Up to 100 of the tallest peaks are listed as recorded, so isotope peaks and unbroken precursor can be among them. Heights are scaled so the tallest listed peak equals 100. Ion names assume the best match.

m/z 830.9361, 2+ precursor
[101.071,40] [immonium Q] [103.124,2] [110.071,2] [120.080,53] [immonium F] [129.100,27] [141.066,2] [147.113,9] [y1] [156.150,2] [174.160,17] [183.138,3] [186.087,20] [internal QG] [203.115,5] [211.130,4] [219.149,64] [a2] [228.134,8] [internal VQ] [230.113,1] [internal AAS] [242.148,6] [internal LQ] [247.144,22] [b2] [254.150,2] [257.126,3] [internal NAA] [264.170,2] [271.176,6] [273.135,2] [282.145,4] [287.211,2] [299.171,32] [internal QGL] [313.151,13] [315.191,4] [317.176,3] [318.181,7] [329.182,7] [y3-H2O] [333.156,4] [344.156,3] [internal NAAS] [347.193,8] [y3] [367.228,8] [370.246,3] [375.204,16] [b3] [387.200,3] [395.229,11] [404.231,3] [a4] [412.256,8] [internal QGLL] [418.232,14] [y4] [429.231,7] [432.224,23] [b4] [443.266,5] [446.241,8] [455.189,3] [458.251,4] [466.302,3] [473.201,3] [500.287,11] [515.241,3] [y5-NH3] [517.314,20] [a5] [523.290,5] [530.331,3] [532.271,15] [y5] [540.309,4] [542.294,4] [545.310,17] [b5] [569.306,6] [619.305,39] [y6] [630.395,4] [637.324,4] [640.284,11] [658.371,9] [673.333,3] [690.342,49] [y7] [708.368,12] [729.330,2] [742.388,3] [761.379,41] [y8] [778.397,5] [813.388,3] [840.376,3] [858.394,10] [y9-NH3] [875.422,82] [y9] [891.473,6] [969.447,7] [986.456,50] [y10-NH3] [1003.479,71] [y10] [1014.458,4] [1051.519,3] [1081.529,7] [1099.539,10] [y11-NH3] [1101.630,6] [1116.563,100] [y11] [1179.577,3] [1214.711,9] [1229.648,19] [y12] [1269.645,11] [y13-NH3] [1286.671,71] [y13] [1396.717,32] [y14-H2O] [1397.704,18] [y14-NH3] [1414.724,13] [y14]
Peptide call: FVQGLLQNAASNAEAK, 99%
Modified residues: none
Chemical formula: C72H117N21O24
Intensity explained: 77%
Precursor neutral mass: 1659.858 Da
Residues whose order the peaks leave open: F1-V2, E14-A15

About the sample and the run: Digested with trypsin.